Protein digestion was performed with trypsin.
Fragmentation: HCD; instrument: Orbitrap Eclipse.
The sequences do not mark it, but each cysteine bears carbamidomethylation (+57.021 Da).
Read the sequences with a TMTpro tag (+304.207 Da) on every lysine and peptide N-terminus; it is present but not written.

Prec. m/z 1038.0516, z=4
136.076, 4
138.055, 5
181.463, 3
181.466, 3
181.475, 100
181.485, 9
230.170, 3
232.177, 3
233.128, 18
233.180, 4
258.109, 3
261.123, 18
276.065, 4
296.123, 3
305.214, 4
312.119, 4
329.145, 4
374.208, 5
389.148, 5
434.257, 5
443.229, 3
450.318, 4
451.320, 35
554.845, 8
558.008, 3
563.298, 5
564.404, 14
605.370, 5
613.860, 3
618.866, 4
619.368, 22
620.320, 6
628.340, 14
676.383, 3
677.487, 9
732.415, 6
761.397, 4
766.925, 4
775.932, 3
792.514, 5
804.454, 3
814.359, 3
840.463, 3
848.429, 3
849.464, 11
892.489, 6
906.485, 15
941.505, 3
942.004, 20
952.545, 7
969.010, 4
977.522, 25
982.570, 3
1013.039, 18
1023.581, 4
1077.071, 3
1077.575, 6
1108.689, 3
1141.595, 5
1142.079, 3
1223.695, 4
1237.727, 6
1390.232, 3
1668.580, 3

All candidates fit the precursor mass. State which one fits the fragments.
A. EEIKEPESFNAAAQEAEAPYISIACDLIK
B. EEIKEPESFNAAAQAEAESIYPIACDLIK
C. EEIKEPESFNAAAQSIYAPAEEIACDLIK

Best fit: A
b and y ions matched in the spectrum: 23 for A, 21 for B and 21 for C.

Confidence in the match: 99%
Peak identities: y1 = 451.320; y2 = 564.404; y3 = 677.487; y4 = 792.514; y5 = 952.545; y6 = 1023.581; y8 = 1223.695; b1 = 434.257; b2 = 563.298; b3 = 676.383; b4 = 1108.689; b4(2+) = 554.845; b5 = 1237.727; b5(2+) = 619.368; b7(2+) = 732.415; b8(2+) = 775.932; b9(2+) = 849.464; b10(2+) = 906.485; b11(2+) = 942.004; b12(2+) = 977.522; b13(2+) = 1013.039; b14(2+) = 1077.071; b15(2+) = 1141.595; b8-18(2+) = 766.925; b9-18(2+) = 840.463; b12-17(2+) = 969.010; internal PY-28 = 233.128; internal QE = 258.109; internal PY = 261.123; internal CD = 276.065; internal AQE = 329.145; internal PYI = 374.208; internal CDL = 389.148; Imm-Y = 136.076; intact tag = 305.214; b14(2+) 13C = 1077.575